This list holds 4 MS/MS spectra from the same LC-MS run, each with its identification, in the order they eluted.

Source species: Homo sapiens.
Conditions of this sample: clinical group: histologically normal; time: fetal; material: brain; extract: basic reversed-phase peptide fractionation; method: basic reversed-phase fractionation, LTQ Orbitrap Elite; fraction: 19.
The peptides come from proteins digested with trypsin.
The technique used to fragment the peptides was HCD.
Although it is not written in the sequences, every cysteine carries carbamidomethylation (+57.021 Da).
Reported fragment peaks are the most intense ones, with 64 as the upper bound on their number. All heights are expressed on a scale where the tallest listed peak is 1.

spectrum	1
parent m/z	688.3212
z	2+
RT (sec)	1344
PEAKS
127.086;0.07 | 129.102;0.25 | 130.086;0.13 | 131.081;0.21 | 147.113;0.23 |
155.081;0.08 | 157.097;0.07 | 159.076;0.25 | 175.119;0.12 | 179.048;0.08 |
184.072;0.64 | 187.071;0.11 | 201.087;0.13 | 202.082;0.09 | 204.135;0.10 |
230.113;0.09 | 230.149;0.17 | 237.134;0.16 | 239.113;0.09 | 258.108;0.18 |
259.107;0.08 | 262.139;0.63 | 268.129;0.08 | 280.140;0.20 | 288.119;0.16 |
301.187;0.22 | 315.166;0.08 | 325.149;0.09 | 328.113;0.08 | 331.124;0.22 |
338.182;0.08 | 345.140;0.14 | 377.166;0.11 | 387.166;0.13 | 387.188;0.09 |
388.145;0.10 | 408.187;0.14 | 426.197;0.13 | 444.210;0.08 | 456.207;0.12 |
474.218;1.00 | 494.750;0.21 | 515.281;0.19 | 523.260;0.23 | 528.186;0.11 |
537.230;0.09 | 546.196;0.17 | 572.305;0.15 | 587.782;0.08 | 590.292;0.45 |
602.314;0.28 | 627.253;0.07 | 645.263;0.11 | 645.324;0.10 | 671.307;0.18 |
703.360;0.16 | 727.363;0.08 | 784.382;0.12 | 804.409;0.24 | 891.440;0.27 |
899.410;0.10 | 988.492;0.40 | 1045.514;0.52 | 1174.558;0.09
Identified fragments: 127.086: GP-28 internal, 129.102: y1-18, 130.086: y1-17, 147.113: y1, 155.081: GP internal, 159.076: EG-28 internal, 184.072: b2-18, 187.071: EG internal, 201.087: AE internal, 202.082: b2, 230.149: TK internal, 258.108: AEG internal, 262.139: y2, 328.113: PDD internal, 331.124: b3, 377.166: y3, 387.188: PSTT internal, 388.145: b4, 456.207: y4-18, 474.218: y4, 494.750: y9^2, 515.281: PSTTK internal, 523.260: y10^2, 587.782: y11^2, 602.314: y5, 703.360: y6, 804.409: y7, 891.440: y8, 988.492: y9, 1045.514: y10, 1174.558: y11
Top candidate: [+43.0058]-SAEGPSTTKPDDK
Match probability: 99%
Next best: none
Calculated monoisotopic mass: 1374.6263 Da
Organism: Homo sapiens

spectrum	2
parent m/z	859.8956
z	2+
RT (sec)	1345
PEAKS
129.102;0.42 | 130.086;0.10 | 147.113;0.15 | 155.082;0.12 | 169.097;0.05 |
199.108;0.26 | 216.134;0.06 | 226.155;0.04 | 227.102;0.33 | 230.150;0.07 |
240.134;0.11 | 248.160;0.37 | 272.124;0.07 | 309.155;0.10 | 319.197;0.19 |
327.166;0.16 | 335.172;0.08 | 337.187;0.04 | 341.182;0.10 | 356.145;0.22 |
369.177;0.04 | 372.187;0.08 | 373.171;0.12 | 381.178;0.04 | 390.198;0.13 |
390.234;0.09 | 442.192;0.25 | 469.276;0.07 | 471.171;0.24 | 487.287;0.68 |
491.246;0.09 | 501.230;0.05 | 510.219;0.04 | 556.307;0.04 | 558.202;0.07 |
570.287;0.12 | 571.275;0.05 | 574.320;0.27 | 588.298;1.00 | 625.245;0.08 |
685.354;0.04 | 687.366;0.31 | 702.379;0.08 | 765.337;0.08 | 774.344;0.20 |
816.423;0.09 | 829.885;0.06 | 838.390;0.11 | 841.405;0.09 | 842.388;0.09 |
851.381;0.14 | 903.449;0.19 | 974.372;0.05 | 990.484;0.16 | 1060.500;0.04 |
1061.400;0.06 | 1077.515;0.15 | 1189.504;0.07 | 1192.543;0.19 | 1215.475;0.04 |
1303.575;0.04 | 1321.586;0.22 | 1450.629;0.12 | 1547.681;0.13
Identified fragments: 129.102: y1-18, 130.086: y1-17, 147.113: y1, 169.097: PA internal, 199.108: PE-28 internal, 227.102: PE internal, 230.150: y2-18, 240.134: PAA internal, 248.160: y2, 319.197: y3, 327.166: SPAA internal, 341.182: PAAT internal, 356.145: PEE internal, 381.178: b3-17, 390.234: y4, 469.276: y5-18, 471.171: PEED internal, 487.287: y5, 510.219: b4-17, 556.307: y6-18, 558.202: PEEDS internal, 574.320: y6, 625.245: b5-17, 685.354: y7-17, 702.379: y7, 765.337: y15-18^2, 774.344: y15^2, 816.423: y8, 851.381: precursor-17^2, 903.449: y9, 990.484: y10, 1060.500: y11-17, 1077.515: y11, 1192.543: y12, 1215.475: b11-17, 1303.575: y13-18, 1321.586: y13, 1450.629: y14, 1547.681: y15
Top candidate: [+43.0058]-KPEEDSSSNQSPAATK
Match probability: 99%
Next best: none
Calculated monoisotopic mass: 1717.7755 Da
Organism: Homo sapiens

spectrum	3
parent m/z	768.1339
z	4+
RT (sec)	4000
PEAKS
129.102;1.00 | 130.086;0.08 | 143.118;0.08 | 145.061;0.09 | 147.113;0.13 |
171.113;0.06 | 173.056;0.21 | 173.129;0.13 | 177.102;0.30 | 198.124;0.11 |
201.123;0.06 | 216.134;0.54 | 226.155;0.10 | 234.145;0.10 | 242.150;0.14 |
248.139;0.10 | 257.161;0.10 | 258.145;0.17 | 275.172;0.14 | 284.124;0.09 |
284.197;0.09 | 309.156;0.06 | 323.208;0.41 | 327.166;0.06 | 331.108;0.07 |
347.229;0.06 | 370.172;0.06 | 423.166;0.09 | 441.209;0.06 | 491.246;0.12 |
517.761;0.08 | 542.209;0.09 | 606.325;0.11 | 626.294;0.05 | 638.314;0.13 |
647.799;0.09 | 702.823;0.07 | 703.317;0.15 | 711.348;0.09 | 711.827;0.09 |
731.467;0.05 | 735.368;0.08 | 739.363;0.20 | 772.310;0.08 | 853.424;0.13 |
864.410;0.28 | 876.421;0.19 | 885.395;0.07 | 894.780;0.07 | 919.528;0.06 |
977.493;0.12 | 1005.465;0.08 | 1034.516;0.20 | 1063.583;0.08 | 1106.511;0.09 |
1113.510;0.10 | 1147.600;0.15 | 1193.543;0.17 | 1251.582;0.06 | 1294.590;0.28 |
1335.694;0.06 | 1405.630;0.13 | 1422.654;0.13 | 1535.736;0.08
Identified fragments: 129.102: y1-18, 130.086: y1-17, 145.061: a1, 147.113: y1, 173.056: b1, 257.161: y2-18, 258.145: y2-17, 275.172: y2, 284.124: PAD internal, 284.197: IGI internal, 323.208: KPP internal, 370.172: b3-18, 491.246: y4, 542.209: PADEE internal, 606.325: PPKPAD internal, 626.294: b11^2, 638.314: y5, 647.799: y11^2, 703.317: y12-17^2, 711.348: b13^2, 711.827: y12^2, 739.363: y6, 853.424: y15^2, 876.421: y7, 894.780: y24^3, 1005.465: y8, 1106.511: y9, 1193.543: y10, 1251.582: b11, 1294.590: y11, 1405.630: y12-17, 1422.654: y12, 1535.736: y13
Top candidate: [+43.0058]-ESKPPKPADEEIGIIQTSTEHTFSEQK
Match probability: 99%
Next best: none
Calculated monoisotopic mass: 3068.4938 Da
Organism: Homo sapiens

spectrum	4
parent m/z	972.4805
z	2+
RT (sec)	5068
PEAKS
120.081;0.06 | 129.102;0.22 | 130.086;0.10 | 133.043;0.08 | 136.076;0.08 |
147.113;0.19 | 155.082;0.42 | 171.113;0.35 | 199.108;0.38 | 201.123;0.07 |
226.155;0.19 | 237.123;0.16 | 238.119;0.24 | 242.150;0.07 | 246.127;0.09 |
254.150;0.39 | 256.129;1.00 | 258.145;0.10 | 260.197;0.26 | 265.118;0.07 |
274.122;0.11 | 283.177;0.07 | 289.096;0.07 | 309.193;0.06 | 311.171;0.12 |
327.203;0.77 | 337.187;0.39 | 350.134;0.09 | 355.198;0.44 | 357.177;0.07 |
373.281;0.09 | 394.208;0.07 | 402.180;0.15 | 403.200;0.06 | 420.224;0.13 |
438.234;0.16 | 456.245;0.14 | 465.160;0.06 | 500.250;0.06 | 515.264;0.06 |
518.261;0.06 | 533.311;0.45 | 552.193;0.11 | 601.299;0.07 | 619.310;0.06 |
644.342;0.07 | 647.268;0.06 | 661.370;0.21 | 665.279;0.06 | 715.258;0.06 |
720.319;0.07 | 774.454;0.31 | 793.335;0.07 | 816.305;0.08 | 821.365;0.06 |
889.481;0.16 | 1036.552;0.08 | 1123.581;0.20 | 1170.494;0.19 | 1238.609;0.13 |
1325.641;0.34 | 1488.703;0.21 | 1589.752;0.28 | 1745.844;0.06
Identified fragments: 120.081: imm F, 129.102: y1-18, 130.086: y1-17, 133.043: imm C(cam), 136.076: imm Y, 147.113: y1, 155.082: PG internal, 171.113: a2, 199.108: b2, 201.123: VT internal, 237.123: TY-28 internal, 238.119: b3-18, 242.150: LQ internal, 246.127: CI-28 internal, 254.150: PGV internal, 256.129: b3, 258.145: GVT internal, 260.197: y2, 265.118: TY internal, 274.122: CI internal, 289.096: QC internal, 327.203: a4, 337.187: b4-18, 350.134: DSF internal, 355.198: b4, 357.177: DLQ internal, 373.281: y3, 402.180: LQC internal, 438.234: b5-18, 456.245: b5, 465.160: DSFD internal, 515.264: LQCI internal, 518.261: PGVTY internal, 533.311: y4, 601.299: b6-18, 619.310: b6, 644.342: y5-17, 661.370: y5, 774.454: y6, 821.365: b8, 889.481: y7, 1036.552: y8, 1123.581: y9, 1170.494: b11, 1238.609: y10, 1325.641: y11, 1488.703: y12, 1589.752: y13, 1745.844: y15
Top candidate: TPGVTYSDSFDLQCIIK
Match probability: 99%
Next best: none
Calculated monoisotopic mass: 1942.9346 Da
Organism: Homo sapiens